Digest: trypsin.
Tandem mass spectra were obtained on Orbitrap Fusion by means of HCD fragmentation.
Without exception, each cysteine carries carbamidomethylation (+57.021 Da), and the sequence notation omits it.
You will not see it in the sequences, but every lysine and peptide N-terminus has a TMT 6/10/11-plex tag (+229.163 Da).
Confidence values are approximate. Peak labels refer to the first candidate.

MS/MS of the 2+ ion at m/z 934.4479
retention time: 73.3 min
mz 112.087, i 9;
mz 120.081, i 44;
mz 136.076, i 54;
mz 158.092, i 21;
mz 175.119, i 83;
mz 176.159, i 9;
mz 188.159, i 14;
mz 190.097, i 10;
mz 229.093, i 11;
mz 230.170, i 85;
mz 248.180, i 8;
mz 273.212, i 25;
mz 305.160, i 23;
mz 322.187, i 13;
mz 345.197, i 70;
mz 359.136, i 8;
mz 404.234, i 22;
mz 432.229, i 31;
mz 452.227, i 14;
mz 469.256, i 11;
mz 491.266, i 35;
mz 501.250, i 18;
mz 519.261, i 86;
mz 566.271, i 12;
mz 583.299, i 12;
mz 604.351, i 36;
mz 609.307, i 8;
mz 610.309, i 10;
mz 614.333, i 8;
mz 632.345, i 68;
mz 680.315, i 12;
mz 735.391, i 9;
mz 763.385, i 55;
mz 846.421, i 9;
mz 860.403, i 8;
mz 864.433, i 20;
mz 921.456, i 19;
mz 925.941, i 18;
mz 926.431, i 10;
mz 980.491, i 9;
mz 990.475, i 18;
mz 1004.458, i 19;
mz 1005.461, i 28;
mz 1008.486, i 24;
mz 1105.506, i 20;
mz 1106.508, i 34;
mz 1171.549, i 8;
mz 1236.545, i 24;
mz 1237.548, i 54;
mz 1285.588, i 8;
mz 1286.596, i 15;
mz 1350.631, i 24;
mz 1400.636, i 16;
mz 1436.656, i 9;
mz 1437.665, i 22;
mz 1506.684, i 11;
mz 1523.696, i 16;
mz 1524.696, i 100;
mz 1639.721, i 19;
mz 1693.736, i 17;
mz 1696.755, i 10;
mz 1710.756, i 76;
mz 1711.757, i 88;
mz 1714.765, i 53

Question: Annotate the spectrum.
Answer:
* 112.087 = imm R-NH3
* 120.081 = imm F
* 136.076 = imm Y
* 158.092 = y1-NH3
* 175.119 = y1
* 229.093 = internal-NN
* 230.170 = cleaved tag
* 305.160 = y2-NH3
* 322.187 = y2
* 345.197 = b1
* 404.234 = a2
* 432.229 = b2
* 452.227 = y3-NH3
* 469.256 = y3
* 491.266 = a3
* 501.250 = b3-H2O
* 519.261 = b3
* 566.271 = y4-NH3
* 583.299 = y4
* 604.351 = a4
* 614.333 = b4-H2O
* 632.345 = b4
* 680.315 = y5-NH3
* 735.391 = a5
* 763.385 = b5
* 846.421 = b6-H2O
* 860.403 = y6
* 864.433 = b6
* 921.456 = b7
* 980.491 = a8
* 990.475 = b8-H2O
* 1004.458 = y8
* 1008.486 = b8
* 1105.506 = y9
* 1171.549 = b9
* 1236.545 = y10
* 1285.588 = b10
* 1436.656 = y12
* 1523.696 = y13

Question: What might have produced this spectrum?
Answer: DSSIMTGSYNNFFR
Confidence: 99%
Alternatives: none close